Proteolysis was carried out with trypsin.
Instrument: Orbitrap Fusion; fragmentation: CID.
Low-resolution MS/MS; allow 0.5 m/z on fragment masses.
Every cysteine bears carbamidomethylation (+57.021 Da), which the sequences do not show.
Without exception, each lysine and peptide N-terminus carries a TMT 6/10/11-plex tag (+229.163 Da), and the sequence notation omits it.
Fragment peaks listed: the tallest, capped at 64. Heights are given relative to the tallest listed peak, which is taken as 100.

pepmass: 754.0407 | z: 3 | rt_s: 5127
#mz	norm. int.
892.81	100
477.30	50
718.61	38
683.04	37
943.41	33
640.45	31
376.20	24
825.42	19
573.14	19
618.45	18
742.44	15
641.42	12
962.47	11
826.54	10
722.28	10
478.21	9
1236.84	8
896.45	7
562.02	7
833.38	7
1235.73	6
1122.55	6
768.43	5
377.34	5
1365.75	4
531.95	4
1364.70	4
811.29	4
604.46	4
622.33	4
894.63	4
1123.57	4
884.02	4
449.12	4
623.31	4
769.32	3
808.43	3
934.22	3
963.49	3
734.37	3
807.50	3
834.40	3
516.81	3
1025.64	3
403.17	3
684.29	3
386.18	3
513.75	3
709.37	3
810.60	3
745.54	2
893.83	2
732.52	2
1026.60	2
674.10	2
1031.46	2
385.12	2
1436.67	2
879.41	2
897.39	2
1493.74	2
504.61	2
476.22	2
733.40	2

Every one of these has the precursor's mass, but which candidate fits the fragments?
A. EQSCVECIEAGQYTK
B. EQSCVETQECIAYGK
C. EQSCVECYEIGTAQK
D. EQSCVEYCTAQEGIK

The answer is A.

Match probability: 0.99
What each peak is: b13^2 = 892.81, y2 = 477.30, b10^2 = 718.61, b9^2 = 683.04, b14^2 = 943.41, y3 = 640.45, y1 = 376.20, y5 = 825.42, b8^2 = 618.45, y3 iso1 = 641.42, b6 = 962.47, y5 iso1 = 826.54, y2 iso1 = 478.21, y6 = 896.45, b5 = 833.38, b7 = 1122.55, y4 = 768.43, y1 iso1 = 377.34, b9 iso1 = 1365.75, b9 = 1364.70, y3-H2O = 622.33, b7 iso1 = 1123.57, y5-NH3 = 808.43, b6 iso1 = 963.49, b4 = 734.37, y5-H2O = 807.50, b5 iso1 = 834.40, y7 = 1025.64, b10-H2O^2 = 709.37, y7 iso1 = 1026.60, y6 iso1 = 897.39